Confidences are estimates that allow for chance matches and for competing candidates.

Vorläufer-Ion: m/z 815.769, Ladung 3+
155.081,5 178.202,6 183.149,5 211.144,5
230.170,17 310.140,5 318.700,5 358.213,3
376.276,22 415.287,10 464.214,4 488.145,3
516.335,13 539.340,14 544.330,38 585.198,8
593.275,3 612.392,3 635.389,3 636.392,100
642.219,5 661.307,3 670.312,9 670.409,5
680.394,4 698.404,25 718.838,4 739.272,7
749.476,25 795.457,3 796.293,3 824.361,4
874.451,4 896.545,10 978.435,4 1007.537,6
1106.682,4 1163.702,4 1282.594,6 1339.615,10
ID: K[TMT6plex]GEPGPPDC[Carbamidomethyl]DGPLFLPYK[TMT6plex] - 0.95; [TMT6plex]-KGEPGPPDC[Carbamidomethyl]DGPLFLPYK[TMT6plex] - 0.05
These differ only in where the modification sits.
Mods: a TMT 6/10/11-plex tag on K1, carbamidomethylation on C9 and a TMT 6/10/11-plex tag on K18
Chemical formula: C107[13C]8H175N23[15N]2O31S
Theoretical neutral mass: 2444.2816 Da
Explained intensity: 92%
Cleavages seen: 13 of 17
Protein: Ribosome-binding protein 1 (Rrbp1, Q99PL5)
Position in protein: 837-854
Organism: Mus musculus
Ions assigned for the first candidate: int PG (155.081) | int PL-28 (183.149) | int PL (211.144) | intact tag (230.170) | int PPD (310.140) | y3^2 (318.700) | int PLF (358.213) | y1 (376.276) | b2 (415.287) | int PGPPD (464.214) | int PDC[Carbamidomethyl]D (488.145) | a3 (516.335) | y2 (539.340) | b3 (544.330) | int PPDC[Carbamidomethyl]D (585.198) | y3 (636.392) | int PPDC[Carbamidomethyl]DG (642.219) | b11-18^2 (661.307) | b11^2 (670.312) | a5 (670.409) | b5-18 (680.394) | b5 (698.404) | b12^2 (718.838) | y4 (749.476) | b6 (795.457) | y13^2 (874.451) | y5 (896.545) | b8 (1007.537) | y7 (1106.682) | y8 (1163.702) | b10 (1282.594) | b11 (1339.615)

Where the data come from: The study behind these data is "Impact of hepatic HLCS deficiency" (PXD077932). The material is from Mus musculus. Experimental condition: run type: fraction series; material: liver; genotype: Hlcs floxed; time: 24 h fasted; tmt mix: eGFP-injected control and iCre-injected Hlcs liver knockout; fraction: 3. Proteins were digested with trypsin. Tandem mass spectra were obtained on Orbitrap Fusion Lumos by means of HCD fragmentation.